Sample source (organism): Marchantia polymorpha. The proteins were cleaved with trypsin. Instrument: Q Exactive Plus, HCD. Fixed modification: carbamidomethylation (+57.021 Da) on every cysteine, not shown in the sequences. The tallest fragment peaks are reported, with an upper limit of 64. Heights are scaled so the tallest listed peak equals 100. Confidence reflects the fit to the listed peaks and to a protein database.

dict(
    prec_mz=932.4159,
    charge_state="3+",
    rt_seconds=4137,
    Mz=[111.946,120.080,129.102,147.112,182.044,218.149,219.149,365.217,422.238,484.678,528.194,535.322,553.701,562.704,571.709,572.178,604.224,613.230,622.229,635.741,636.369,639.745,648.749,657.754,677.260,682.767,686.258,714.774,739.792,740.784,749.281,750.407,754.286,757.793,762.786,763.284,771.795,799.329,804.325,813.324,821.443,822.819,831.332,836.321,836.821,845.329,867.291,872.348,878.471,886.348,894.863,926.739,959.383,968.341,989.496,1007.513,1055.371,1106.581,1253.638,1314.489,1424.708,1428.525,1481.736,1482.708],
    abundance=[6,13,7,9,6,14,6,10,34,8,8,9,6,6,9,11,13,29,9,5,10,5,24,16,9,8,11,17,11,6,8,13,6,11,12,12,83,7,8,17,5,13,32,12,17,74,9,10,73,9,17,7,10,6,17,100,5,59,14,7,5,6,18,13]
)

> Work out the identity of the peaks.
120.080: imm F
129.102: y1-18
147.112: y1
218.149: y2
365.217: y3
422.238: y4
484.678: b9^2
528.194: b10^2
535.322: y5
562.704: b11-18^2
571.709: b11^2
572.178: b5
613.230: b12-18^2
622.229: b12^2
636.369: y6
648.749: b13-18^2
657.754: b13^2
677.260: b14-18^2
686.258: b14^2
714.774: b15^2
750.407: y7
762.786: b16-18^2
763.284: b16-17^2
771.795: b16^2
821.443: y8
836.321: b17-18^2
836.821: b17-17^2
845.329: b17^2
867.291: b8
878.471: y9
886.348: b18-17^2
894.863: b18^2
926.739: prec-17^3
959.383: b19^2
968.341: b9
989.496: y10-18
1007.513: y10
1055.371: b10
1106.581: y11
1253.638: y12
1314.489: b13
1424.708: y14
1428.525: b15
1481.736: y15

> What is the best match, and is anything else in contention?
DM[Oxidation]DGHGTHTSSTAGGNFVEGANTLGFAK, 99%

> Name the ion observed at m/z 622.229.
Peak m/z 622.229 -> b12^2: the first 12 residues (DMDGHGTHTSST), charge 2+.

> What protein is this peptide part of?
Subtilisin-like protease SBT5.3 (AXG93_1409s1070, A0A176WHY1), residues 210 to 237.